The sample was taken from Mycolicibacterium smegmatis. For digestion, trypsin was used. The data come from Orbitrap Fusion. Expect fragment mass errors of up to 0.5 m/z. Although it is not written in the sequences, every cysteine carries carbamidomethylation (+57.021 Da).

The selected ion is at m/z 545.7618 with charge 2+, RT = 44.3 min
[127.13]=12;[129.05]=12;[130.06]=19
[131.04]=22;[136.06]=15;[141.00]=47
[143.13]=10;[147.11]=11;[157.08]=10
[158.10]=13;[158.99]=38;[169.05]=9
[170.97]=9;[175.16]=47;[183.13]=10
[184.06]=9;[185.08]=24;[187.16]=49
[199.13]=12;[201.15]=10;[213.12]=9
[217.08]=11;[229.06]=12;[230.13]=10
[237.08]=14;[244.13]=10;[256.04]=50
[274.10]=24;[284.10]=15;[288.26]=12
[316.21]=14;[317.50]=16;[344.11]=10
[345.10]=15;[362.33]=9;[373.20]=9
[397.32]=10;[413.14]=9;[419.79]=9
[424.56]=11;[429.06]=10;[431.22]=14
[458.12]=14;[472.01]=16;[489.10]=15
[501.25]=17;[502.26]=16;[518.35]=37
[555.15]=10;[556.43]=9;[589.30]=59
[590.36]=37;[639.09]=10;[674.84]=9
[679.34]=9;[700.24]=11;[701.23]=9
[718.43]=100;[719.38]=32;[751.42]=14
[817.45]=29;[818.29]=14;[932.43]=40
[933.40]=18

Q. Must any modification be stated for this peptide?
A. Nope.

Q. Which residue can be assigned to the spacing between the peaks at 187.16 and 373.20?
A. Taking the difference yields 186.04, in agreement with tryptophan (W), residue mass 186.08.

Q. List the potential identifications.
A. ADWEALTER
Confidence: 0.99
Competing matches: none close

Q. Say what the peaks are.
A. 158.10 is y1-NH3, 169.05 is b2-H2O, 175.16 is y1, 187.16 is b2, 345.10 is a3, 373.20 is b3, 518.35 is y4, 589.30 is y5, 718.43 is y6, 719.38 is y6 iso1